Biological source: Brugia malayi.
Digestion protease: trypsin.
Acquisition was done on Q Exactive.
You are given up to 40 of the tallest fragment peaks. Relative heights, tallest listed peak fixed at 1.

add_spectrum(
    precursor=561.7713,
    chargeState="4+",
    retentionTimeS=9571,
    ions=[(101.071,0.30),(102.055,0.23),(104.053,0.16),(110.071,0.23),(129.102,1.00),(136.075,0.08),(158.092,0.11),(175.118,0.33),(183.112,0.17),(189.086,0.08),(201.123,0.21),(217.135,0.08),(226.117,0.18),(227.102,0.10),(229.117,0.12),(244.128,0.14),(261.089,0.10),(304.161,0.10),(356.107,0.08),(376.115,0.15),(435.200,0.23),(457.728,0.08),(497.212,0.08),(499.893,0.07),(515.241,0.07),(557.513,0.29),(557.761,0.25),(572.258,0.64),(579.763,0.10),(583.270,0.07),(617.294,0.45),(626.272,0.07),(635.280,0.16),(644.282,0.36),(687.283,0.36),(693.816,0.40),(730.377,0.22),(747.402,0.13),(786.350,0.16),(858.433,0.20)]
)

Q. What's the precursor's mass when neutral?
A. First m/z − 1.00728, then × 4: 2243.056 Da.

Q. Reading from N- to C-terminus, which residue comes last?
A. R, that is, arginine.

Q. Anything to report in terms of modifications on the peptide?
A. Yes, the peptide is modified: deamidation on N14.

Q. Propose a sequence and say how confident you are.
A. KLMEDLQVEEDKVN(deam)HMER
Chance of being right: 0.99

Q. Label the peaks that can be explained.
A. 101.071 -> imm(Q), 102.055 -> imm(E), 104.053 -> imm(M), 110.071 -> imm(H), 158.092 -> y1-NH3, 175.118 -> y1, 201.123 -> DL-CO internal, 229.117 -> DL internal, 244.128 -> DK internal, 261.089 -> ME internal, 304.161 -> y2, 376.115 -> MED internal, 435.200 -> y3, 457.728 -> y7 2+, 515.241 -> y8 2+, 557.513 -> p-NH3 4+, 557.761 -> p-NH3 4+ iso1, 572.258 -> y4, 579.763 -> y9 2+, 617.294 -> b5, 635.280 -> y10-H2O 2+, 644.282 -> y10 2+, 687.283 -> y5, 693.816 -> y11 2+, 730.377 -> b6, 786.350 -> y6, 858.433 -> b7

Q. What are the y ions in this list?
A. y1, y2, y3, y4, y5, y6, y7, y8, y9, y10 and y11.